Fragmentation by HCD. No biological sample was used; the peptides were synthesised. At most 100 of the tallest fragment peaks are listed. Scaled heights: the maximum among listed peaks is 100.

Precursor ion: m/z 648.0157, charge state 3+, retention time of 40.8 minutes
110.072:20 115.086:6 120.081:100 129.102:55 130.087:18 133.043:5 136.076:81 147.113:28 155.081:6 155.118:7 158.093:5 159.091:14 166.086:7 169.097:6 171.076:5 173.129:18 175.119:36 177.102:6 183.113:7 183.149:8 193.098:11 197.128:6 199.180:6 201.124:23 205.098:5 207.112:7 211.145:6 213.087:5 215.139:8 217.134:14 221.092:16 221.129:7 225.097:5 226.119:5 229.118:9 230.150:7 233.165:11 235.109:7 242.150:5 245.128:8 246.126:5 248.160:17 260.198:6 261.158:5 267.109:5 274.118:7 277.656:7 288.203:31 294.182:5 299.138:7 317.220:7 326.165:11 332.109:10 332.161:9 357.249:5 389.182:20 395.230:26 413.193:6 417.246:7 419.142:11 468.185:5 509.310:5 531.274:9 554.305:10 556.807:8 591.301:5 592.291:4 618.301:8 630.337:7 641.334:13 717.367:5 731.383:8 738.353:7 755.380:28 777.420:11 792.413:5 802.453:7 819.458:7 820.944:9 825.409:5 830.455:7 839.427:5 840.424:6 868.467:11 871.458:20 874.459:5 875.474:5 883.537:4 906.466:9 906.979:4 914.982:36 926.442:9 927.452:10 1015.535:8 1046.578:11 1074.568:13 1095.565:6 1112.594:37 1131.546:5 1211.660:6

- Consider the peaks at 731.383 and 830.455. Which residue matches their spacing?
  The gap equals 99.072 and corresponds to valine (V), which has a residue mass of 99.068.

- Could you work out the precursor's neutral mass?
  The value is 1941.025 Da, the product of (m/z − 1.00728) and 3.

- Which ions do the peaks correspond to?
  120.081 F immonium | 1112.594 y9 | 175.119 y1 | 914.982 y15++ | 288.203 y2 | 755.380 y6 | 201.124 b2 | 110.072 H immonium | 871.458 y14++ | 173.129 a2 | 217.134 int(PF-CO) | 159.091 W immonium | 1074.568 b9 | 641.334 y5 | 1046.578 a9 | 868.467 y7 | 233.165 int(FI-CO) | 777.420 y12++ | 554.305 y4 | 906.466 y15-NH3++ | 820.944 y13++ | 731.383 b6 | 1015.535 y8 | 245.128 int(PF) | 183.113 b2-H2O | 738.353 y6-NH3 | 274.118 int(SW) | 417.246 y3 | 802.453 a7 | 830.455 b7 | 277.656 y4++ | 1211.660 y10 | 1095.565 y9-NH3 | 197.128 int(VP) | 225.097 int(SH) | 468.185 int(NSHE) | 158.093 y1-NH3 | 261.158 int(FI) | 246.126 int(SW-CO) | 267.109 int(HE)

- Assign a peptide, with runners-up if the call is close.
  1. LSTSWRVPFINSHEIR (confidence 99%)